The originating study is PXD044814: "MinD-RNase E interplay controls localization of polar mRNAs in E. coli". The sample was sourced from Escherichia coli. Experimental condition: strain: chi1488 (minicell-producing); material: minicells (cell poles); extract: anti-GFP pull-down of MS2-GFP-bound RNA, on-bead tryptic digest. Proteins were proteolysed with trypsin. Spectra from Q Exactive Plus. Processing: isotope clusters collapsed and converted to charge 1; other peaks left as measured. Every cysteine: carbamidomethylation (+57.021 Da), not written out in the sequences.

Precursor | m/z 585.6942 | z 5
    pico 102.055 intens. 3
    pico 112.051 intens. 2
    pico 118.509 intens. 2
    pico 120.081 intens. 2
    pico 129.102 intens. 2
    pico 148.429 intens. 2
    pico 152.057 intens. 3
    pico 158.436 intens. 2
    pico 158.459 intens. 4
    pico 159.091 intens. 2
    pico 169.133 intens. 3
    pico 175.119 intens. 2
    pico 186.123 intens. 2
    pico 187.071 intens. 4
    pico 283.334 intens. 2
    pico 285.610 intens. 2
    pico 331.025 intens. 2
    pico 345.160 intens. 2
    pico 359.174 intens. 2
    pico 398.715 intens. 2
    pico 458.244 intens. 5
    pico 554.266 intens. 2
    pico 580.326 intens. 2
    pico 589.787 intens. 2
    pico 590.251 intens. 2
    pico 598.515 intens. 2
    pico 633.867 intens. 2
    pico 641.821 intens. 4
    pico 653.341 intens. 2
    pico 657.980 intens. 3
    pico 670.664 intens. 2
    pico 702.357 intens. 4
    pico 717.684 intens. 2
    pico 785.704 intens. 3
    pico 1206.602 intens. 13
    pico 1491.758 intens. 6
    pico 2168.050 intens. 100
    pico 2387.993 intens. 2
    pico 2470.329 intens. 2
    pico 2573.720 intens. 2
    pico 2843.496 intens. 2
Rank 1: IMNVLGEPVDM(ox)KGEIGEEERWAIHR, 90%
Monoisotopic mass: 2923.4320 Da
Bond coverage: 6 of 24
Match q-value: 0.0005
Protein: ATP synthase subunit beta (atpD, P0ABB6)
Organism: Escherichia coli
Observed mass: 2923.435 Da
Residues whose order the peaks leave open: I1-N3, L5-E7, P8-V9, D10-I15, G16-H24
Peak annotations: [(175.12, "y1"), (641.82, "y10^2"), (657.98, "y16^3"), (2168.05, "y18"), (359.17, "b3"), (458.24, "b4"), (186.12, "int KG"), (187.07, "int GE"), (345.16, "int MNV"), (102.06, "imm E"), (159.09, "imm W")]